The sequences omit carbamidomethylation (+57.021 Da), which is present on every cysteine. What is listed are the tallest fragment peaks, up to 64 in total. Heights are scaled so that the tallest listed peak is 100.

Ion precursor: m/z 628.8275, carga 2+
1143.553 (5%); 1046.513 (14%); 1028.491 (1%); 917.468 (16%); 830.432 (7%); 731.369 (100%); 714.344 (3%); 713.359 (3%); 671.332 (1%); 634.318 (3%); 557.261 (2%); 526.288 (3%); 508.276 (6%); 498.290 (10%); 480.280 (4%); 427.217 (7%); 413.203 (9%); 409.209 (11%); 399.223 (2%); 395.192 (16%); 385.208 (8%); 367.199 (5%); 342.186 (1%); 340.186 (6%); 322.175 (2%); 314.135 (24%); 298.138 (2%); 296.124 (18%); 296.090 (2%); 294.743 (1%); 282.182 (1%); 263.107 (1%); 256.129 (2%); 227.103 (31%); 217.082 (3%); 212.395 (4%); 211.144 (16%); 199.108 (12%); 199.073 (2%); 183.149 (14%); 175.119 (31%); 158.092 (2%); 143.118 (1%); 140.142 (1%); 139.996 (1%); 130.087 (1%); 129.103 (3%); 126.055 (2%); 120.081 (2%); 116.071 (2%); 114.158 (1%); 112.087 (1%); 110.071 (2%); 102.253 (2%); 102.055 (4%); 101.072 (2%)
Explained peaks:
y(1) +R 175.119
y(6) 634.318
y(7) +P 731.369
y(8) +V 830.432
y(9) +S 917.468
y(10) +E 1046.513
y(11) +P 1143.553
b(2) +LP 211.144
b(3) +E 340.186
b(4) +S 427.217
b(5) +V 526.288
y(1)-NH3 158.092
y(7)-H2O 713.359
y(7)-NH3 714.344
y(10)-H2O 1028.491
b(3)-H2O 322.175
b(4)-H2O 409.209
b(5)-H2O 508.276
a(2) 183.149
a(4) 399.223
a(5) 498.290
internal ES-H2O 199.073
internal PE-CO 199.108
internal ES 217.082
internal PE 227.103
internal PGT 256.129
internal PES-H2O 296.124
internal PES 314.135
internal PESV 413.203
internal PGTSVD 557.261
E immonium 102.055
R-NH3 immonium 112.087
Likeliest peptide: LPESVPGTSVDR (0.99)
Mods: none
Elemental formula: C53H89N15O20
Monoisotopic mass: 1255.6408 Da
Precursor mass error: -0.3 ppm
Organism: Cupriavidus necator
Measured neutral mass: 1255.640 Da
Order not shown by the fragments: G7-D11

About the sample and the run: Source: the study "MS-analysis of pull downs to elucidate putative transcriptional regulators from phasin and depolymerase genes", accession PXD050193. The biological material was derived from Cupriavidus necator H16. Promoter pull-down assays with crude protein extracts of a Ralstonia eutropha (Cupriavidus necator) H16-derived PHA copolymer-producing strain were used to find putative transcriptional regulators of the phasin gene phaP1 and the depolymerase genes phaZ3 and phaZ5. Extracts came from the growth phase (24 h, basal PHA) and the PHA-accumulation phase (72 h) on canola oil. Protease used: trypsin. Spectrometer: Q Exactive HF. These are deconvoluted peaks, so an ion of higher charge, the precursor included, can appear at its 1+ m/z.